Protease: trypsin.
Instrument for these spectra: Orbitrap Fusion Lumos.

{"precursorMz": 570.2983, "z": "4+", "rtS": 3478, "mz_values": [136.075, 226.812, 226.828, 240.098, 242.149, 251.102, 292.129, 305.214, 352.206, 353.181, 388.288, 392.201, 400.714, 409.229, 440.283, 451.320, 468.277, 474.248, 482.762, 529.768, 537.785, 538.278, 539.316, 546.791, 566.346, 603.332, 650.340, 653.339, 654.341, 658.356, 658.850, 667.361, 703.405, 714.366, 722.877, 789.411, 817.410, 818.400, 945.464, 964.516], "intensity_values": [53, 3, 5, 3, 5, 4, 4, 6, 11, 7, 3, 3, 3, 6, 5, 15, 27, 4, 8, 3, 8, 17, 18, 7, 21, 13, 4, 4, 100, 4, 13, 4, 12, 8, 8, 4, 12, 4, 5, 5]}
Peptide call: (tmtpro)-YADYQQIQFNHDK(tmtpro) [0.99]
Theoretical neutral mass: 2277.1675 Da
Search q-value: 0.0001
Precursor neutral mass: 2277.164 Da
Order not shown by the fragments: none
Ions assigned: y1 +K(tmtpro) 451.32, y2 +D 566.35, y3 +H 703.41, y3++ 352.21, y4++ +N 409.23, y5 +F 964.52, y5++ 482.76, y6++ +Q 546.79, y7++ +I 603.33, y8++ +Q 667.36, b1 +(tmtpro)-Y 468.28, b2 +A 539.32, b3 +D 654.34, b4 +Y 817.41, b5 +Q 945.46, y4-NH3++ 400.71, y5-NH3++ 474.25, y6-H2O++ 537.79, y6-NH3++ 538.28, y8-H2O++ 658.36, y8-NH3++ 658.85, y9-NH3++ 722.88, a1 440.28, a4 789.41, internal QI 242.15, internal YQ 292.13, imm Y 136.08, whole tag 305.21